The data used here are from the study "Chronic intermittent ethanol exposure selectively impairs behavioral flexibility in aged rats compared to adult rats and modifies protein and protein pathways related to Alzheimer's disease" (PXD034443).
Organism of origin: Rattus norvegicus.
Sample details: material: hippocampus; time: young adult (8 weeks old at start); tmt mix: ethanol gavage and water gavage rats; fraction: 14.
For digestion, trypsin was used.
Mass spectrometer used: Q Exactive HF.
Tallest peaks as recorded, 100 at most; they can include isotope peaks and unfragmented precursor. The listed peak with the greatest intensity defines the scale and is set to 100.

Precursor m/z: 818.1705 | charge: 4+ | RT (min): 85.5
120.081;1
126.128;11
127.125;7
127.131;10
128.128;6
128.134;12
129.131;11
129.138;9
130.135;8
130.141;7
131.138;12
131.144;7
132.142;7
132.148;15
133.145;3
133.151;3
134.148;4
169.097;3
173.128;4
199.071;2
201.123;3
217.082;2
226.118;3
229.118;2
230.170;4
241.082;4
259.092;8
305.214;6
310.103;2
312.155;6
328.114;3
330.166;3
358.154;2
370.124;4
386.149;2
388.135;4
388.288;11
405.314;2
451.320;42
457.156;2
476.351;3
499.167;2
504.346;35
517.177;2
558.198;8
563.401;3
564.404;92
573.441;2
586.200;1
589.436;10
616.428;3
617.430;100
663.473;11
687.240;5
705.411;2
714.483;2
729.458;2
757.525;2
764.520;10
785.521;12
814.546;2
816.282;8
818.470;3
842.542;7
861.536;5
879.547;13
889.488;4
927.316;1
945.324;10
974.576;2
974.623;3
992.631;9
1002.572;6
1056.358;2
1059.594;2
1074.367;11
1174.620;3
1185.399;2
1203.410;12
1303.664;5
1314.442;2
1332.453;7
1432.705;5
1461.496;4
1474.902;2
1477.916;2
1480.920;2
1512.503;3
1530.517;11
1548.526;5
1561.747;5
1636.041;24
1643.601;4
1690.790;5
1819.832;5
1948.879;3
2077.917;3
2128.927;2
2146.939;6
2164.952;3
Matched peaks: 451.320 is y1 +K(+304.21); 564.404 is y2 +L; 663.473 is y3 +V; 764.520 is y4 +T; 879.547 is y5 +D; 992.631 is y6 +L; 504.346 is b2 +K(+304.21)A; 617.430 is b3 +I; 714.483 is b4 +P; 785.521 is b5 +A; 842.542 is b6 +G; 1002.572 is b7 +C(+57.02); 1059.594 is b8 +G; 1174.620 is b9 +D; 1303.664 is b10 +E; 1432.705 is b11 +E; 1561.747 is b12 +E; 1690.790 is b13 +E; 1819.832 is b14 +E; 1948.879 is b15 +E; 2077.917 is b16 +E; 2164.952 is b17 +S; 861.536 is y5-H2O; 974.623 is y6-H2O; 2146.939 is b17-H2O; 405.314 is a1; 476.351 is a2; 589.436 is a3; 757.525 is a5; 814.546 is a6; 974.576 is a7; 169.097 is internal PA; 173.128 is internal SI-CO; 199.071 is internal ES-H2O; 201.123 is internal SI; 217.082 is internal ES; 226.118 is internal PAG; 229.118 is internal LD; 241.082 is internal EE-H2O; 259.092 is internal EE; 312.155 is internal ESI-H2O; 330.166 is internal ESI; 370.124 is internal EEE-H2O; 386.149 is internal PAGC(+57.02); 388.135 is internal EEE; 517.177 is internal EEEE; 558.198 is internal PAGC(+57.02)GD; 305.214 is tag ion; 126.128 is reporter ion; 127.125 is reporter ion; 127.131 is reporter ion; 128.128 is reporter ion; 128.134 is reporter ion; 129.131 is reporter ion; 129.138 is reporter ion; 130.135 is reporter ion; 130.141 is reporter ion; 131.138 is reporter ion; 131.144 is reporter ion; 132.142 is reporter ion; 132.148 is reporter ion; 133.145 is reporter ion; 133.151 is reporter ion; 134.148 is reporter ion
Sequence: K(+304.21)AIPAGC(+57.02)GDEEEEEEESILDTVLK(+304.21), 0.98
PTMs: a TMTpro tag on K1, carbamidomethylation on C7 and a TMTpro tag on K24
Calculated monoisotopic mass: 3268.6518 Da
Error: +0.3 ppm
Cleavages seen: 22 of 23
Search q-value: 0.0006
Taxon: Rattus norvegicus